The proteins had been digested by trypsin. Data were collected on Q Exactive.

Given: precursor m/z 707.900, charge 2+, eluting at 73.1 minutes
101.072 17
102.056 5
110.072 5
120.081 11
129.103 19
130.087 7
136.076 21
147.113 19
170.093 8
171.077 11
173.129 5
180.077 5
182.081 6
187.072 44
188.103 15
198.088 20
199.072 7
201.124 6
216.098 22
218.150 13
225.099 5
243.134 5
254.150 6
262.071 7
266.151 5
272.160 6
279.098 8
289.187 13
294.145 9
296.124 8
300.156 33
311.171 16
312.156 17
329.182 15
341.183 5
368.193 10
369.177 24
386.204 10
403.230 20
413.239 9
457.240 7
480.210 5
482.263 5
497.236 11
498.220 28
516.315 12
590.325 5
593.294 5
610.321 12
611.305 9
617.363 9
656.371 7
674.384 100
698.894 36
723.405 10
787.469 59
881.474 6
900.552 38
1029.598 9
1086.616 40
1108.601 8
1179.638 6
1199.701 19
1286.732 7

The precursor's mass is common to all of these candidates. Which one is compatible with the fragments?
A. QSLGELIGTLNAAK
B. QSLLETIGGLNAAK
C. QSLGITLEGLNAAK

Answer: A, QSLGELIGTLNAAK. Matched b and y ion counts: 16 for A, 10 for B and 12 for C.

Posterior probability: 0.99
Annotated peaks: a1+ 101.072; imm(E) 102.056; y1-H2O+ 129.103; y1-NH3+ 130.087; y1+ 147.113; internal-GE 187.072; a2+ 188.103; b2-H2O+ 198.088; b2-NH3+ 199.072; y2-NH3+ 201.124; b2+ 216.098; y2+ 218.150; internal-EL 243.134; y3-NH3+ 272.160; y3+ 289.187; internal-LGE 300.156; b3-H2O+ 311.171; b3-NH3+ 312.156; b3+ 329.182; b4-H2O+ 368.193; b4-NH3+ 369.177; b4+ 386.204; y4+ 403.230; internal-LGEL 413.239; b5-H2O+ 497.236; b5-NH3+ 498.220; y5+ 516.315; b6-H2O+ 610.321; b6-NH3+ 611.305; y6+ 617.363; y7-H2O+ 656.371; y7+ 674.384; precursor-H2O++ 698.894; b7-H2O+ 723.405; y8+ 787.469; b9-H2O+ 881.474; y9+ 900.552; y10+ 1029.598; y11+ 1086.616; b11-H2O+ 1108.601; b12-H2O+ 1179.638; y12+ 1199.701; y13+ 1286.732